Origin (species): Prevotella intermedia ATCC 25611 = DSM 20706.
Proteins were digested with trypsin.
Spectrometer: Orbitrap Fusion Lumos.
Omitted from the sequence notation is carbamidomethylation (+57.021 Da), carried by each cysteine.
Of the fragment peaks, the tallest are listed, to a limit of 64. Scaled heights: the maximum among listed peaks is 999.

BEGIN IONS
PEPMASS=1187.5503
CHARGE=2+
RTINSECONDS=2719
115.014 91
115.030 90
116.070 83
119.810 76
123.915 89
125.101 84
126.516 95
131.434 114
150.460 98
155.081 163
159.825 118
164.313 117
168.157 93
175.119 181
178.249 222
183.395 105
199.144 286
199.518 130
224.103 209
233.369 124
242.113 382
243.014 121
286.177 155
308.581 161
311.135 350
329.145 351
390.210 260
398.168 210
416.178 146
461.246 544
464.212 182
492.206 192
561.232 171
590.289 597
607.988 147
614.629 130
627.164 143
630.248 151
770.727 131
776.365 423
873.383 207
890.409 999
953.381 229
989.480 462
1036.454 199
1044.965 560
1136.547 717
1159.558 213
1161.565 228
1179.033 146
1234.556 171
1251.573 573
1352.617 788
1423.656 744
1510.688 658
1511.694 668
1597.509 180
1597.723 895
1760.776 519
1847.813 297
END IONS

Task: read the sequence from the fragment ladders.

Charge 2+ and m/z 1187.5503 put the neutral mass of the precursor at 2373.086 Da.

The y ions, taken from the C-terminus, build up from water plus a proton (19.018):
y1 175.119: +156.101 = R
y3 390.210: +215.091 = a gap (could be N + T, or Q + S, in either order)
y4 461.246: +71.036 = A
y5 590.289: +129.043 = E
y6 776.365: +186.076 = W
y7 890.409: +114.044 = N
y8 989.480: +99.071 = V
y9 1136.547: +147.067 = F
y10 1251.573: +115.026 = D
y11 1352.617: +101.044 = T
y12 1423.656: +71.039 = A
y13 1510.688: +87.032 = S
y14 1597.723: +87.035 = S
y15 1760.776: +163.053 = Y
y16 1847.813: +87.037 = S
Subtract the last y ion from the whole peptide (MH+): 526.28 = an open gap

With a proton (1.007) as the starting point, the b ladder from the N-terminus reads:
b2 199.144: +198.137 = maybe V + V
b3 286.177: +87.033 = S

b 286.177 plus y 1847.813 differs from the neutral mass plus two protons by 241.11 = an open gap

Combined: [gap 198.137]S[gap 241.11]SYSSATDFVNWEA[gap 215.091]R. These steps give only the mass of each gap.

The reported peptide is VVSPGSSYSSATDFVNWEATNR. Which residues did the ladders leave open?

198.137 = VV (calculated 198.137)
241.11 = PGS (calculated 241.106)
215.091 = TN (calculated 215.091)
Peptide mass: 2373.087 Da (calculated).

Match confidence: 0.99
Assignments: 155.081 int(PG), 175.119 y1, 199.144 b2, 224.103 int(SPG-H2O), 242.113 int(SPG), 286.177 b3, 329.145 int(SPGS), 390.210 y3, 416.178 int(EATN), 461.246 y4, 492.206 int(PGSSY), 590.289 y5, 776.365 y6, 873.383 y7-NH3, 890.409 y7, 989.480 y8, 1036.454 y19-NH3^2, 1044.965 y19^2, 1136.547 y9, 1179.033 p-NH3^2, 1234.556 y10-NH3, 1251.573 y10, 1352.617 y11, 1423.656 y12, 1510.688 y13, 1511.694 y13 iso1, 1597.723 y14, 1760.776 y15, 1847.813 y16